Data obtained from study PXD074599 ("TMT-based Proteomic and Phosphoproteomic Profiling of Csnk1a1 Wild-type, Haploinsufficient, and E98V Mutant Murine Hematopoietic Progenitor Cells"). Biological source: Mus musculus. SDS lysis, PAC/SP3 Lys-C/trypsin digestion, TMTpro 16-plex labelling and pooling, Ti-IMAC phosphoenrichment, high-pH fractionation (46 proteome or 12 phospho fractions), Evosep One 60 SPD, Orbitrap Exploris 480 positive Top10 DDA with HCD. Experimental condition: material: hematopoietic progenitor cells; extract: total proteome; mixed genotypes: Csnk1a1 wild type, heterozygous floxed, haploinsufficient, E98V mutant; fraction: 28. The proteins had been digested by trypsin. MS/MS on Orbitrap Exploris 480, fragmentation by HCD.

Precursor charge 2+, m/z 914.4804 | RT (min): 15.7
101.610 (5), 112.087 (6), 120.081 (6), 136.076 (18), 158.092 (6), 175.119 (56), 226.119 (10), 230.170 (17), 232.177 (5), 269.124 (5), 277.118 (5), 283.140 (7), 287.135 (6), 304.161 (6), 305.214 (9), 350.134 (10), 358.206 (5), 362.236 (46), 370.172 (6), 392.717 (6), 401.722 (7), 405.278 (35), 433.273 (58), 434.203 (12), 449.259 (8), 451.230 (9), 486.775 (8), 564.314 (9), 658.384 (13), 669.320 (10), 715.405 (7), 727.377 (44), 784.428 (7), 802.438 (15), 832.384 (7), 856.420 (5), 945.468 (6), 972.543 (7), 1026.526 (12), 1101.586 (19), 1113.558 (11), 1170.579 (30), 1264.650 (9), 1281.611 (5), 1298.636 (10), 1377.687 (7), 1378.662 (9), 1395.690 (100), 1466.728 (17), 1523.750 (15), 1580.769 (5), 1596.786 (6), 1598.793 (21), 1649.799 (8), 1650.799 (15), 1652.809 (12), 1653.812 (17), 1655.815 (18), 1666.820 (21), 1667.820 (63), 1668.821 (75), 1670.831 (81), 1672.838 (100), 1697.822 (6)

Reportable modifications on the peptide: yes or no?
Yes, it has a TMTpro tag on the N-terminus.

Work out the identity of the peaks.
112.087,immonium R-NH3
120.081,immonium F
136.076,immonium Y
158.092,y(1)-NH3
175.119,y(1)
226.119,int(PQ)
277.118,int(FE)
283.140,int(PQG)
287.135,y(2)-NH3
304.161,y(2)
305.214,cleaved tag
350.134,int(GEY)
362.236,b(1)
370.172,int(PQGS)
405.278,a(2)
433.273,b(2)
434.203,y(3)-NH3
451.230,y(3)
564.314,y(4)
658.384,b(4)
715.405,b(5)
727.377,y(5)
784.428,b(6)-H2O
802.438,b(6)
856.420,y(6)
972.543,b(8)
1026.526,y(8)
1101.586,b(9)
1113.558,y(9)
1170.579,y(10)
1264.650,b(10)
1281.611,y(11)-NH3
1298.636,y(11)
1377.687,y(12)-H2O
1378.662,y(12)-NH3
1395.690,y(12)
1466.728,y(13)

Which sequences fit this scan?
  (+304.21)-GAPQGSLGEYLFER (firm)

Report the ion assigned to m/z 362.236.
The ion observed at m/z 362.236 is b(1). It represents the first residue (G), charge 1+.